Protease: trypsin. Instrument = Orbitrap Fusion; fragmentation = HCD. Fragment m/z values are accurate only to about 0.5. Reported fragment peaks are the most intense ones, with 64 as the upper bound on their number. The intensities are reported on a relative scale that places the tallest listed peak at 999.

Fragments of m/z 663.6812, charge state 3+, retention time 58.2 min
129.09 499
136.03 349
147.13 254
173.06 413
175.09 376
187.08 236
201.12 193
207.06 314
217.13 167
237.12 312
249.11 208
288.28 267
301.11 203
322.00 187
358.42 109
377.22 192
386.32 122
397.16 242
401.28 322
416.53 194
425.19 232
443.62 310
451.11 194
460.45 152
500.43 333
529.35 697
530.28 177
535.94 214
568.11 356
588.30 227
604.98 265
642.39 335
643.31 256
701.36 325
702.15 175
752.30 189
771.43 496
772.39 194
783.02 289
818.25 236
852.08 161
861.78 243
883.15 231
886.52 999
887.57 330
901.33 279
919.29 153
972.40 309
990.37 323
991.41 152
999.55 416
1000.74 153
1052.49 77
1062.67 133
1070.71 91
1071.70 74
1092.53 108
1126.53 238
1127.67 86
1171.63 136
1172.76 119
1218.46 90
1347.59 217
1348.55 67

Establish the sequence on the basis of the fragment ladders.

Precursor at m/z 663.6812 and 3+, hence neutral mass 1988.022 Da.

y series from the C-terminal end, starting value H2O + H+ (19.018):
y1 175.09: +156.07 = R
y2 288.28: +113.19 = L/I
y3 401.28: +113.00 = L/I
y4 529.35: +128.07 = K/Q
y5 642.39: +113.04 = L/I
y6 771.43: +129.04 = E
y7 886.52: +115.09 = D
y8 999.55: +113.03 = L/I
y9 1070.71: +71.16 = A
y10 1171.63: +100.92 = T
Last y -> MH+ (whole peptide): 817.40 = a gap that this step does not resolve

b ladder, read from the N-terminal end, beginning with a proton (1.007):
b 425.19: +424.18 = a gap that this step does not resolve
b 588.30: +163.11 = Y
b 818.25: +229.95 = a gap (could be D + D, or E + T, or M + V, in either order)
b 919.29: +101.04 = T
b 990.37: +71.08 = A
b 1218.46: +228.09 = a gap (could be D + L/I, or E + V, or M + P, or N + N, in either order)
b 1347.59: +129.13 = E

Reading, N- to C-terminus: (424.18 Da)Y(229.95 Da)TALDEL(K/Q)LLR (unresolved stretches are given as masses). Any L could be I.

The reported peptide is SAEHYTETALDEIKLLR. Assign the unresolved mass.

Gap 424.18 -> SAEH (424.171)
Gap 229.95 -> TE (230.090)
Whole peptide: calculated 1988.021 Da, measured 1988.022.

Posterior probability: 0.99
Peak annotations:
| m/z | ion |
|---|---|
| 136.03 | immonium Y |
| 175.09 | y_1 |
| 201.12 | y_3^2 |
| 288.28 | y_2 |
| 322.00 | y_5^2 |
| 386.32 | y_6^2 |
| 397.16 | a_4 |
| 401.28 | y_3 |
| 425.19 | b_4 |
| 460.45 | b_8^2 |
| 500.43 | y_8^2 |
| 529.35 | y_4 |
| 530.28 | y_4+i |
| 535.94 | y_9^2 |
| 568.11 | y_14^3 or b_15^3 |
| 588.30 | b_5 |
| 642.39 | y_5 |
| 701.36 | y_12^2 |
| 771.43 | y_6 |
| 772.39 | y_6+i |
| 783.02 | y_13^2 |
| 818.25 | b_7 |
| 886.52 | y_7 |
| 887.57 | y_7+i |
| 901.33 | b_8-H2O |
| 919.29 | b_8 |
| 972.40 | b_9-H2O |
| 990.37 | b_9 |
| 991.41 | b_9+i |
| 999.55 | y_8 |
| 1000.74 | y_8+i |
| 1052.49 | y_9-H2O |
| 1070.71 | y_9 |
| 1071.70 | y_9+i |
| 1171.63 | y_10 |
| 1172.76 | y_10+i |
| 1218.46 | b_11 |
| 1347.59 | b_12 |
| 1348.55 | b_12+i |